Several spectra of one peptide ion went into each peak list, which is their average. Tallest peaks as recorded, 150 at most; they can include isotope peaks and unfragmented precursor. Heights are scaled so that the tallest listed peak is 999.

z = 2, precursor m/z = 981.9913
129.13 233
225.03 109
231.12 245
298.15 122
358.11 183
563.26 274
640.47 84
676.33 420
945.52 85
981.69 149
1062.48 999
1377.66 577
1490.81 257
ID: LTEELDSIDTGLLEEASK - probable
PTMs: none; Molecular formula: C83H139N19O35; Theoretical neutral mass: 1961.9681 Da; Order not fixed by the main ion series: L1-E4, D6-I8, D9-L12, E14-K18
Peaks accounted for: 129.13: y_1-H2O, 563.26: y_5, 676.33: y_6, 1062.48: y_10, 1377.66: y_13, 1490.81: y_14

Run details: The sample comes from Zea mays. MS2 fragmentation method: HCD. Expect fragment mass errors of up to 0.5 m/z.